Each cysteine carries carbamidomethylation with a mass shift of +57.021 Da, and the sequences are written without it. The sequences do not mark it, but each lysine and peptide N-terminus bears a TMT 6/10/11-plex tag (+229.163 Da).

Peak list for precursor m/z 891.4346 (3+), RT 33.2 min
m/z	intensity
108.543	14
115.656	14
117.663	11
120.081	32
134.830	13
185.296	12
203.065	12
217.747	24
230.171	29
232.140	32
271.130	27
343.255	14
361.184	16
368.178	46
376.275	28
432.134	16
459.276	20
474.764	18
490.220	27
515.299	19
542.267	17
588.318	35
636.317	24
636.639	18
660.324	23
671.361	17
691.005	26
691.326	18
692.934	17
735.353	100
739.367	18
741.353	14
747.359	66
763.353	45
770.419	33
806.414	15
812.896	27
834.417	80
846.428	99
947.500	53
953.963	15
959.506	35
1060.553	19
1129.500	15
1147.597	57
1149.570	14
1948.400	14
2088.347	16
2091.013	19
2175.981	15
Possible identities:
1. SAAEM[+15.9949]VLSDDNFSTIVSAVEEGR - confident
Mods: oxidation on M5
Mass error: -1.1 ppm
Matched intensity: 58%
Backbone bonds with an ion: 15 of 22
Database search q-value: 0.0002
Residues whose order the peaks leave open: S1-A3, S8-D9, D10-F12, A18-V19, G22-R23
Annotated peaks:
735.353: b5
846.428: y8
834.417: b6
747.359: y7
1147.597: y11
947.500: b7
588.318: b4
959.506: y9
770.419: b6-CH4SO
232.140: y2
120.081: imm(F)
230.171: intact tag
490.220: y4
660.324: y6
459.276: b3
1060.553: y10
432.134: int. SDDN
361.184: y3
1149.570: b9
203.065: int. SD

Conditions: The sample was prepared from Gallus gallus. The sample: strain: specific-pathogen-free chicken; material: bursa of Fabricius; fraction: 5. The digest was prepared with trypsin. Fragmentation by HCD; spectra measured on Q Exactive Plus.